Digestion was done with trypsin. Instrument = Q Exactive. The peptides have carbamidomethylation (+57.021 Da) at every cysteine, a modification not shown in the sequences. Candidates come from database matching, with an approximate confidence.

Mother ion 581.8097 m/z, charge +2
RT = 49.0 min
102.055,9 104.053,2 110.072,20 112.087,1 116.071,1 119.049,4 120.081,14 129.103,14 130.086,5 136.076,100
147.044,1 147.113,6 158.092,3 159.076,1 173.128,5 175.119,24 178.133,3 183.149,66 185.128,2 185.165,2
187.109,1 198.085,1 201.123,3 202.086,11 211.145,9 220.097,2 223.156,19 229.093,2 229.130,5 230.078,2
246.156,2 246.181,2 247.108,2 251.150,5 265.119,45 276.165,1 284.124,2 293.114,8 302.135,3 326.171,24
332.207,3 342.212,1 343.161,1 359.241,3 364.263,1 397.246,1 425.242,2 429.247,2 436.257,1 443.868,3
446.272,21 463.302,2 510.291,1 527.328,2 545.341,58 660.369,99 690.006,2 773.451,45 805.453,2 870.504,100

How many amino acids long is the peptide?
The peptide is 10 residues long.

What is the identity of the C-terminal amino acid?
Arginine (R)

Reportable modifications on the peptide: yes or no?
Negative.

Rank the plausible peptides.
YEPIDVSLAR (confident, 99%)

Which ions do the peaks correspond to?
| m/z | ion |
|---|---|
| 870.50 | y8 |
| 136.08 | imm(Y) |
| 660.37 | y6 |
| 183.15 | internal PI-28 |
| 545.34 | y5 |
| 265.12 | a2 |
| 773.45 | y7 |
| 326.17 | internal PID |
| 175.12 | y1 |
| 446.27 | y4 |
| 211.15 | internal PI |
| 102.06 | imm(E) |
| 293.11 | b2 |
| 173.13 | internal SL-28 |
| 229.13 | y2-17 |
| 158.09 | y1-17 |
| 302.14 | internal DVS |
| 201.12 | internal SL |
| 359.24 | y3 |
| 246.16 | y2 |
| 284.12 | internal DVS-18 |
| 429.25 | y4-17 |
| 527.33 | y5-18 |
| 185.13 | internal LA |
| 425.24 | internal PIDV |
| 342.21 | y3-17 |
| 187.11 | internal VS |
| 112.09 | imm(R-17) |

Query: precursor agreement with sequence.
Computed m/z 581.8088, giving +1.6 ppm error.

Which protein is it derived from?
Peptide chain release factor 3 (prfC, A0A0B7GX67, Treponema phagedenis), residues 465 to 474.

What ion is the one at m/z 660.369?
For m/z 660.369, the assignment is y6: the last 6 residues (DVSLAR), charge 1+.

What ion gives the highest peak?
Peak at m/z 870.504, assigned y8: the last 8 residues (PIDVSLAR), charge 1+.